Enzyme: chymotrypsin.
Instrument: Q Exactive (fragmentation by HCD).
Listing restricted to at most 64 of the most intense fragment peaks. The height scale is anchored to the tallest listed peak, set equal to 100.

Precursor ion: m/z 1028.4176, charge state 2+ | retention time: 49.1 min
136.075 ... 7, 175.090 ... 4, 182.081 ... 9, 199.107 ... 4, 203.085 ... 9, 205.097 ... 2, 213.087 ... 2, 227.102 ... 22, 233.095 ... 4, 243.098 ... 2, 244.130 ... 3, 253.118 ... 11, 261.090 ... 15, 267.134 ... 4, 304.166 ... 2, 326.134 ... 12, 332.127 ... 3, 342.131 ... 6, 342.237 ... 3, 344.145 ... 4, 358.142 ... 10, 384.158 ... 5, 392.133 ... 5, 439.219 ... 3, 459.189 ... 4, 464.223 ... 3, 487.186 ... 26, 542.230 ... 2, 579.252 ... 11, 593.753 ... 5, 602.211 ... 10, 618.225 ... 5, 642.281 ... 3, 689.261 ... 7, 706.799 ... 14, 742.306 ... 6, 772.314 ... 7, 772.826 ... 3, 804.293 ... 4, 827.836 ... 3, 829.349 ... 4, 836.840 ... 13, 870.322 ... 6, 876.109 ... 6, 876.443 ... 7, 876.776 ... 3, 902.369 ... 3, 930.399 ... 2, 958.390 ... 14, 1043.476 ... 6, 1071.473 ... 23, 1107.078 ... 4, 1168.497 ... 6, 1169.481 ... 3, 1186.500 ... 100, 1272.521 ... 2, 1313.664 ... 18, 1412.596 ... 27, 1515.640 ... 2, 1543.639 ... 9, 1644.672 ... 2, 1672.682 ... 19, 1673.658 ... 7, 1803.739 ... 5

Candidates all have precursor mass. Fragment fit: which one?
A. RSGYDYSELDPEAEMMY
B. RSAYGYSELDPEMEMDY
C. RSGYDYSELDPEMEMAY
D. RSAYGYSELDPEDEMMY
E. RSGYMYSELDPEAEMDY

Answer: C, RSGYDYSELDPEMEMAY. For the b and y ions, the match counts are 13 for A, 1 for B, 20 for C, 2 for D and 2 for E.

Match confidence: confident
Labelled peaks:
136.075  Y immonium
175.090  MA-CO internal
182.081  y1
199.107  PE-CO internal
203.085  MA internal
213.087  DP internal
227.102  PE internal
233.095  EM-CO internal
253.118  y2
261.090  EM internal
332.127  EMA internal
342.131  DPE internal
358.142  PEM internal
384.158  y3
392.133  MEM internal
464.223  b4
487.186  PEME internal
579.252  b5
593.753  b10^2
618.225  PEMEM internal
642.281  b11^2
689.261  PEMEMA internal
706.799  b12^2
742.306  b6
772.314  b13^2
827.836  b14-H2O^2
829.349  b7
836.840  b14^2
902.369  b15^2
930.399  a8
958.390  b8
1043.476  a9
1071.473  b9
1168.497  b10-H2O
1169.481  b10-NH3
1186.500  b10
1412.596  b12
1515.640  a13
1543.639  b13
1672.682  b14
1803.739  b15